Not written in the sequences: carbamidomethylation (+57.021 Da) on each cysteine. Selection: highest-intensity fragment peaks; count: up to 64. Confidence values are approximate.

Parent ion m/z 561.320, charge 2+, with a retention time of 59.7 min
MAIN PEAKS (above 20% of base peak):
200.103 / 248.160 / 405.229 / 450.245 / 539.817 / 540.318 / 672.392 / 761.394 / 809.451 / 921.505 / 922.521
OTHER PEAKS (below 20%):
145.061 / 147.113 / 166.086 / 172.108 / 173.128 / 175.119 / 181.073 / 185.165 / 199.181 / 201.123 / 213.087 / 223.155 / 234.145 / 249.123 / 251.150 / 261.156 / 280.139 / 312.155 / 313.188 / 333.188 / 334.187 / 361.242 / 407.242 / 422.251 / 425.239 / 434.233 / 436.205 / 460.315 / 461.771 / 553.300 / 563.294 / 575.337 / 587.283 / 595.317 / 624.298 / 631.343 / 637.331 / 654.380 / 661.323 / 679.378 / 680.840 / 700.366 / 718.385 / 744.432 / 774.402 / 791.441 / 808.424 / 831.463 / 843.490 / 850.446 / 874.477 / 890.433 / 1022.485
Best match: [+43.0058]-GVLHPDVITK
Conf.: 99%
Mods: carbamylation on the N-terminus
Theoretical neutral mass: 1120.6241 Da
Observed mass: 1120.625 Da
Ions assigned: 147.113 y1 +K | 248.160 y2 +T | 361.242 y3 +I | 460.315 y4 +V | 575.337 y5 +D | 672.392 y6 +P | 809.451 y7 +H | 405.229 y7^2+ | 461.771 y8^2+ +L | 200.103 b2 +[+43.0058]-GV | 313.188 b3 +L | 450.245 b4 +H | 761.394 b7 +PDV | 874.477 b8 +I | 654.380 y6-H2O | 791.441 y7-H2O | 172.108 a2 | 422.251 a4 | 213.087 PD internal | 223.155 LH-CO internal | 251.150 LH internal | 312.155 PDV internal | 425.239 PDVI internal

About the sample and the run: The sample is from Homo sapiens. Sample conditions: strain: NB4; material: cells; medium: RPMI-1640; method: label-free nanoLC-MS/MS, Q Exactive, Top10 HCD. The technique used to fragment the peptides was HCD.